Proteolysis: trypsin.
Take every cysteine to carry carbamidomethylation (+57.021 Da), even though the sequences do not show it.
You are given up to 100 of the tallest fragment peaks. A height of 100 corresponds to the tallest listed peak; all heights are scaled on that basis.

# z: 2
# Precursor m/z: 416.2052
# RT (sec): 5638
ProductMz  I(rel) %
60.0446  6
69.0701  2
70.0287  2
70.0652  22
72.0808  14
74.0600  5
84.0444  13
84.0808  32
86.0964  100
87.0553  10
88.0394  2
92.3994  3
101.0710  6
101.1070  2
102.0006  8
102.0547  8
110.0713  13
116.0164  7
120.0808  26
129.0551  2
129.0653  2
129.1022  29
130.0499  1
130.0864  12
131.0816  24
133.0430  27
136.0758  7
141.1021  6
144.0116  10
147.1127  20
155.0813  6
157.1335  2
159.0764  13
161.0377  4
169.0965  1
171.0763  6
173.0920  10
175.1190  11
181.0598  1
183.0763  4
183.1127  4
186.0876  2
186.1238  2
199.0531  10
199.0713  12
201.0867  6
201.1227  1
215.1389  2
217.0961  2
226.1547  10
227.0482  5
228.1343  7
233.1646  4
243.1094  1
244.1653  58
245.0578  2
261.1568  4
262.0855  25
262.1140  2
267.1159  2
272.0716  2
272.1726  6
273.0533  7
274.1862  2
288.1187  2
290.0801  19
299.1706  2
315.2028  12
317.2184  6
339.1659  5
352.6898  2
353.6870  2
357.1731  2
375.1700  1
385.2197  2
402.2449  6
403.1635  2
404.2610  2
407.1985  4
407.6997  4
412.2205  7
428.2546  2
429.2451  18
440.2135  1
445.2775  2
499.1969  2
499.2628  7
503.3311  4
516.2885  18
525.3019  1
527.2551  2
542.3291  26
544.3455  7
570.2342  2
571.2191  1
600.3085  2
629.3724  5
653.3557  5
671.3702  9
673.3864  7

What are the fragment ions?
y1 +K 147.1127, y2 +P 244.1653, y3 +A 315.2028, y4 +N 429.2451, y5 +I 542.3291, y6 +E 671.3702, b2 +CE 290.0801, b3 +I 403.1635, y1-18 129.1022, y1-17 130.0864, y2-18 226.1547, y4-17 412.2205, y5-17 525.3019, y6-18 653.3557, b2-18 272.0716, b4-18 499.1969, b5-18 570.2342, b5-17 571.2191, a1 133.0430, a2 262.0855, a3 375.1700, parent-18^2 407.1985, int AP-28 141.1021, int AP 169.0965, int NA 186.0876, int IN 228.1343, int INA 299.1706, imm. P 70.0652, imm. E-18 84.0444, imm. K-17 84.0808, imm. L/I 86.0964, imm. N 87.0553, imm. K 101.1070, imm. E 102.0547

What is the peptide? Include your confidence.
CEINAPK
How sure: high

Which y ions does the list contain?
y1, y2, y3, y4, y5 and y6.

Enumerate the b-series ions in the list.
b2 and b3.

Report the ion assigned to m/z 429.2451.
That peak, m/z 429.2451, is y4: the last 4 residues (NAPK), charge 1+.